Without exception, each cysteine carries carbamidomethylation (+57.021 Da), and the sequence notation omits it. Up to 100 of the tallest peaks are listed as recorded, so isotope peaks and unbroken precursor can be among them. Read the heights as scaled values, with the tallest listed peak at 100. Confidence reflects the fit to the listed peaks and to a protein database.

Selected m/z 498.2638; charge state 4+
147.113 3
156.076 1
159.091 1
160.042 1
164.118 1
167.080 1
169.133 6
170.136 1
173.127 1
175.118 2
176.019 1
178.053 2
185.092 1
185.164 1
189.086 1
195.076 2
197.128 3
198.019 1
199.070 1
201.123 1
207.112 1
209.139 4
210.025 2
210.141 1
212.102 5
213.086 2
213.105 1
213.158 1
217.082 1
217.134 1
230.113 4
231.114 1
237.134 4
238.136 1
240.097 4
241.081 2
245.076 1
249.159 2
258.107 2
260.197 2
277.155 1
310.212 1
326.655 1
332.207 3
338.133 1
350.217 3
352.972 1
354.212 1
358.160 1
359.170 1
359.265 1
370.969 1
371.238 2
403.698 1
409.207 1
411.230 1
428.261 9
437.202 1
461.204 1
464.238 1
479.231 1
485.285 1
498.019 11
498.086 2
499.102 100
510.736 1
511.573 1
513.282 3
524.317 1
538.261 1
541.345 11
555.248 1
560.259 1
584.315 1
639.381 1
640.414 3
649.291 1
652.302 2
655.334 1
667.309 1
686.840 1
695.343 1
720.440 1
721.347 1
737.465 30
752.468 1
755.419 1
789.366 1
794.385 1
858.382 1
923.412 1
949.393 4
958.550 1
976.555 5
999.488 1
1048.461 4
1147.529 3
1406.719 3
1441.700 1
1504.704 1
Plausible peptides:
#1 HVLYAPGERPDHCVVIK: 99%
Modified residues: only the fixed ones; Molecular formula: C89H140N26O24S; Precursor error: +0.3 ppm; Explained intensity: 10%; Bond coverage: 11 of 16; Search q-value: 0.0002; Source protein: Inositol-3-phosphate synthase 1 (Isyna1, Q9JHU9); Location: 368-384; Measured neutral mass: 1989.026 Da; Termini: one end was not made by the enzyme
Annotation:
y(1): 147.113
y(2): 260.197
y(3): 359.265
y(6): 755.419
y(11)(2+): 655.334
y(12): 1406.719
b(2): 237.134
b(3): 350.217
b(4): 513.282
b(5): 584.315
b(12)(2+): 686.840
b(13)(3+): 511.573
y(12)-NH3(2+): 695.343
b(3)-H2O: 332.207
a(2): 209.139
a(4): 485.285
a(2) 13C: 210.141
b(2) 13C: 238.136

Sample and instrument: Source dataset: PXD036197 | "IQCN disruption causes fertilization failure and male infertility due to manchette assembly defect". The sample was sourced from Mus musculus. Enzymatic digestion was performed using trypsin. Instrument = Q Exactive HF. Fragment m/z values are singly charged equivalents where a charge could be assigned, and as recorded otherwise.